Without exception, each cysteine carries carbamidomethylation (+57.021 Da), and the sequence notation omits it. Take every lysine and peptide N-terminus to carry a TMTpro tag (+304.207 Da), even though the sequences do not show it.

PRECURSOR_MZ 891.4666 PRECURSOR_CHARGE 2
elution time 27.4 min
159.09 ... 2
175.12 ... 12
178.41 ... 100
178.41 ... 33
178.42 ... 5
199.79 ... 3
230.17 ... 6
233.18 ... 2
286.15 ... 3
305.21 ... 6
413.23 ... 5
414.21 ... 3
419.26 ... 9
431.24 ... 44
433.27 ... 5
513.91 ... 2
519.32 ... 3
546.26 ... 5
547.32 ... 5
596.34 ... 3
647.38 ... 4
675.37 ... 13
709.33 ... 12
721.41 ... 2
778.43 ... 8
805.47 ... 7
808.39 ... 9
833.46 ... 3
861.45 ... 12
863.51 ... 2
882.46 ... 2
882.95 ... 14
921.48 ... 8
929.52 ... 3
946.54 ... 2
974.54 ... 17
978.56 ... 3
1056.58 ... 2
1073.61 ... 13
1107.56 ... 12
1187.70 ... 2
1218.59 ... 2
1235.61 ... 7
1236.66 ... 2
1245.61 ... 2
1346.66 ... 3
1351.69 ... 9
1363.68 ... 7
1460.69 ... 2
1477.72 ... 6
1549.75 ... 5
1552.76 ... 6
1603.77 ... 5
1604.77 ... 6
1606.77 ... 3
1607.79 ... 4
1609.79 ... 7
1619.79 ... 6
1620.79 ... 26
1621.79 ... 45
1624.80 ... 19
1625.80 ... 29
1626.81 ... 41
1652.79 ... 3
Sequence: NQQWLVYDQQR
Match probability: 99%
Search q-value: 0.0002
Protein match: Centrosomal protein of 55 kDa (CEP55, Q53EZ4)
Position in protein: 181-191
Measured neutral mass: 1780.919 Da
Order not shown by the fragments: none
Peak labels: 159.09: immonium W | 175.12: y(1) | 286.15: y(2)-NH3 | 305.21: whole tag | 413.23: y(3)-H2O | 414.21: y(3)-NH3 | 419.26: b(1) | 431.24: y(3) | 519.32: a(2) | 546.26: y(4) | 547.32: b(2) | 647.38: a(3) | 675.37: b(3) | 709.33: y(5) | 808.39: y(6) | 833.46: a(4) | 861.45: b(4) | 882.46: p-H2O++ | 882.95: p-NH3++ | 921.48: y(7) | 946.54: a(5) | 974.54: b(5) | 1056.58: b(6)-NH3 | 1073.61: b(6) | 1107.56: y(8) | 1218.59: y(9)-NH3 | 1235.61: y(9) | 1236.66: b(7) | 1346.66: y(10)-NH3 | 1351.69: b(8) | 1363.68: y(10)

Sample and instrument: Origin (species): Homo sapiens. The peptides come from proteins digested with trypsin. The peptide ions were fragmented by HCD; the mass spectrometer was Orbitrap Fusion Lumos.